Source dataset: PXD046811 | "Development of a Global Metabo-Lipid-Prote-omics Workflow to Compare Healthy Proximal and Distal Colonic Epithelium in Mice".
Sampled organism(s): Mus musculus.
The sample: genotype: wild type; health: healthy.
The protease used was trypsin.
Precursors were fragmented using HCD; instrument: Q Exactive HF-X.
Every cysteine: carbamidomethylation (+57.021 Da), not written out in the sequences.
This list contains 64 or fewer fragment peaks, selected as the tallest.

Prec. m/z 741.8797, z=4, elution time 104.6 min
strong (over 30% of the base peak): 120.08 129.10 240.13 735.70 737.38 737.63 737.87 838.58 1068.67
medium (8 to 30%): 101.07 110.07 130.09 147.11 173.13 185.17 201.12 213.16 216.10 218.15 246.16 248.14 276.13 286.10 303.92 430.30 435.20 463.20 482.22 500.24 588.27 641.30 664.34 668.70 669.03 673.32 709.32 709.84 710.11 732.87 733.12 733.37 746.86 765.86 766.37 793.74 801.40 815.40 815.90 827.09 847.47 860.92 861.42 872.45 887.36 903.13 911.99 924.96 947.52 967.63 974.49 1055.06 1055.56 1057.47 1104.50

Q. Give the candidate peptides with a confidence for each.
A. EKDLTEVSTLKDLFGLASSEHDLSMAK - high, 99%

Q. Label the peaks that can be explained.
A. 737.63 (prec-NH3(4+)) | 737.87 (prec-NH3(4+) 13C) | 129.10 (y1-H2O) | 737.38 (prec-H2O(4+)) | 120.08 (Imm-F) | 240.13 (b2-H2O) | 903.13 (y25(3+)) | 147.11 (y1) | 201.12 (y2-NH3) | 218.15 (y2) | 827.09 (y23(3+)) | 861.42 (y16(2+) 13C) | 1104.50 (y10) | 746.86 (y14(2+)) | 924.96 (y17(2+)) | 673.32 (y13(2+)) | 500.24 (y9-H2O(2+)) | 130.09 (y1-NH3) | 860.92 (y16(2+)) | 801.40 (y7) | 110.07 (Imm-H) | 588.27 (y11(2+)) | 664.34 (y6)